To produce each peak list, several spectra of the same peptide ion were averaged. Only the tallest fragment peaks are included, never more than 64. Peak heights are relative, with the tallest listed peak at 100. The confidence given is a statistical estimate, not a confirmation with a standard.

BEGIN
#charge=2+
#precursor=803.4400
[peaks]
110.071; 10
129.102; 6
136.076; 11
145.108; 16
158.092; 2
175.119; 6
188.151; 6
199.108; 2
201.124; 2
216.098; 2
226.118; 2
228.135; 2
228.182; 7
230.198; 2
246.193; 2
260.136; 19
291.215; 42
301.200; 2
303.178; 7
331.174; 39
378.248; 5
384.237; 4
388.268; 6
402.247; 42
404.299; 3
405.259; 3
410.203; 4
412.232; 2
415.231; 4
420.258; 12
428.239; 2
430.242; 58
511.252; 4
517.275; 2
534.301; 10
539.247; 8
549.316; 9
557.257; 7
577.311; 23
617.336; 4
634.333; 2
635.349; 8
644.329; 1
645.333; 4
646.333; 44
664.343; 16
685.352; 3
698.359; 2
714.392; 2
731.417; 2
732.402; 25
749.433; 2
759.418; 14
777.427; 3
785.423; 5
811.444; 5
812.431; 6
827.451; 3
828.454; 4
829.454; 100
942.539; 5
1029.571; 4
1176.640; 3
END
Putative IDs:
- (itraq4)-DAVFSLPPTNEK(itraq4) [0.99]
Monoisotopic mass: 1604.8654 Da
Stretches of unproven order: none
Peak labels: y6 = 829.454, b3 = 430.242, b5-H2O = 646.333, a3 = 402.247, y1 = 291.215, b2 = 331.174, y5 = 732.402, b4 = 577.311, b1 = 260.136, b5 = 664.343, whole tag = 145.108, b6-H2O = 759.418, y2 = 420.258, y3 = 534.301, a4 = 549.316, y4 = 635.349, int(PPTNE) = 539.247, a2 = 303.178, y6-NH3 = 812.431, y7 = 942.539, y6-H2O = 811.444, y6²⁺ = 415.231, y4-H2O = 617.336, y8 = 1029.571, int(PPTN) = 410.203, y9 = 1176.640, b6 = 777.427, y5-H2O = 714.392, int(SL) = 201.124, b3-H2O = 412.232, a6 = 749.433, int(TN) = 216.098, y3-NH3 = 517.275, int(PT) = 199.108

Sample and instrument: The sample analysed here came from Plasmodium falciparum. The technique used to fragment the peptides was HCD.